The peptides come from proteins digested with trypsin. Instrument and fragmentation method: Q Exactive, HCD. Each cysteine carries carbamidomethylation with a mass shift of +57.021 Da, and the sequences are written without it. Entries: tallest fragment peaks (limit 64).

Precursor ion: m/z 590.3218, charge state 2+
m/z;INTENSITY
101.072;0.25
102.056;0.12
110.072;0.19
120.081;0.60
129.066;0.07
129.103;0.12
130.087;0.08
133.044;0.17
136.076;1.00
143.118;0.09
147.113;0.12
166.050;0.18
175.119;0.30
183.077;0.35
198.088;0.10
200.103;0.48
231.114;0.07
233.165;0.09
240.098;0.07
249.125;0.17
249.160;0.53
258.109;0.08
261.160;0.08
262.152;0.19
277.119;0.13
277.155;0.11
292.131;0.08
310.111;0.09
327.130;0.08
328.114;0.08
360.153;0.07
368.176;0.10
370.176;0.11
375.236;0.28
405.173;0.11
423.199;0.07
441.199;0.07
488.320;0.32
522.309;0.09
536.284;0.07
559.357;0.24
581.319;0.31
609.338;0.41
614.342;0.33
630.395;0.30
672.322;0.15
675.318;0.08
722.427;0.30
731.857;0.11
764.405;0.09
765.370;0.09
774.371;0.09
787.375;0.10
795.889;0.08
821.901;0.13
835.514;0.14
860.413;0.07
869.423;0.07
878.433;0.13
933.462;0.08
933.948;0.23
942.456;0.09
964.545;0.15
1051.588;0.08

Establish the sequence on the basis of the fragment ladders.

From precursor m/z 590.3218 and charge 2+, the neutral mass comes to 1178.629 Da.

We read the y series from the C-terminus, starting from water plus a proton (19.018):
y1 175.119: +156.101 = R
y ion 522.309: +347.190 = residues left unassigned
y ion 609.338: +87.029 = S
y ion 722.427: +113.089 = L/I
y ion 835.514: +113.087 = L/I
y ion 964.545: +129.031 = E
y ion 1051.588: +87.043 = S
The gap from the last y ion to the whole peptide (MH+) is 128.05, which corresponds to Q

Together the steps give QSELLS<gap 347.190>R, with each open stretch written as its mass. L = Leu or Ile.

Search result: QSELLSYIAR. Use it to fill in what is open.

YIA weighs 347.185, for the gap of 347.190.
Peptide mass: 1178.630 Da (calculated).

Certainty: 99%
Labelled peaks: 136.076 -> imm Y, 609.338 -> y5, 581.319 -> precursor-18^2, 175.119 -> y1, 722.427 -> y6, 101.072 -> a1, 964.545 -> y8, 835.514 -> y7, 102.056 -> imm E, 198.088 -> b2-18, 522.309 -> y4, 328.114 -> b3-17, 1051.588 -> y9, 327.130 -> b3-18, 441.199 -> b4-17